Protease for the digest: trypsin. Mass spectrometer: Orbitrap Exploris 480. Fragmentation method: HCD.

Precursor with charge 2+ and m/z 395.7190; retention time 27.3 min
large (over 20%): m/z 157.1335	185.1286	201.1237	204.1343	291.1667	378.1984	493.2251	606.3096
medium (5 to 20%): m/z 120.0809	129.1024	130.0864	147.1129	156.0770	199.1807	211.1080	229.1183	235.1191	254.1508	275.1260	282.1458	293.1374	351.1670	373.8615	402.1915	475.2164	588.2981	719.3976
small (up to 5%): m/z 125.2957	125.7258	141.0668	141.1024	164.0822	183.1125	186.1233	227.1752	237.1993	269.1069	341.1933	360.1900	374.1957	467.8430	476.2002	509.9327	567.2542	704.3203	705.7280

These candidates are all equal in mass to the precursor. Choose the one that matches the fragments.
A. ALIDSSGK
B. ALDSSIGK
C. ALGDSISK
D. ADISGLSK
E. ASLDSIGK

ALIDSSGK, labeled A.

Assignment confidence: 99%
Interpreted peaks: 157.1335: a2, 606.3096: y6, 493.2251: y5, 378.1984: y4, 201.1237: internal ID-CO, 185.1286: b2, 204.1343: y2, 291.1667: y3, 129.1024: y1-H2O, 147.1129: y1, 199.1807: internal LI-CO, 229.1183: internal ID, 130.0864: y1-NH3, 719.3976: y7, 588.2981: y6-H2O, 475.2164: y5-H2O, 227.1752: internal LI, 476.2002: y5-NH3, 360.1900: y4-H2O, 186.1233: y2-H2O